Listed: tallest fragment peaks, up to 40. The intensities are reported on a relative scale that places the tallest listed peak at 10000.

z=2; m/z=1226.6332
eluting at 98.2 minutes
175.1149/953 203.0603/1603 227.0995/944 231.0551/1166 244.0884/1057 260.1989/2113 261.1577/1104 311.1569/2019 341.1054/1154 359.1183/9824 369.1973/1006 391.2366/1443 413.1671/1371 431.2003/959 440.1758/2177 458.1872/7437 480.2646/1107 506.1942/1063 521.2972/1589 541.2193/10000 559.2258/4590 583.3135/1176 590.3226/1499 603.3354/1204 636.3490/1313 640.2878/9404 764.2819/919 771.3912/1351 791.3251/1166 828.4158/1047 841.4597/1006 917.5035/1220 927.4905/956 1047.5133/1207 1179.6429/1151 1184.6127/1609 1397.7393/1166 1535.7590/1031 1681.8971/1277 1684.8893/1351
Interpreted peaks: 260.1989 y2 | 391.2366 y3 | 917.5035 y9 | 1397.7393 y13 | 1681.8971 y17 | 841.4597 y17^2+ | 359.1183 b3 | 458.1872 b4 | 559.2258 b5 | 771.3912 b7 | 828.4158 b8 | 1535.7590 b15 | 341.1054 b3-H2O | 440.1758 b4-H2O | 541.2193 b5-H2O | 640.2878 b6-H2O
Ranking:
  DDQVTVIGAGVTLHEALAAAEMLK | 90%
Elemental formula: C106H178N28O36S | Share of listed intensity explained: 66% | Bond coverage: 9 of 23 | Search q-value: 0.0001 | Organism: Rattus norvegicus | Neutral mass: 2451.252 Da | Residues the ladder does not order: D1-Q3, V6-I7, A9-V11, T12-E15, A16-E21, L23-K24

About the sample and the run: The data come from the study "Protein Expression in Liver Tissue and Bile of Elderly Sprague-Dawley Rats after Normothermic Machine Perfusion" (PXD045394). The sample under study is from Rattus norvegicus. Conditions of this sample: strain: Sprague-Dawley; material: liver tissue. Digestion of the proteins employed trypsin. These spectra were measured on impact II.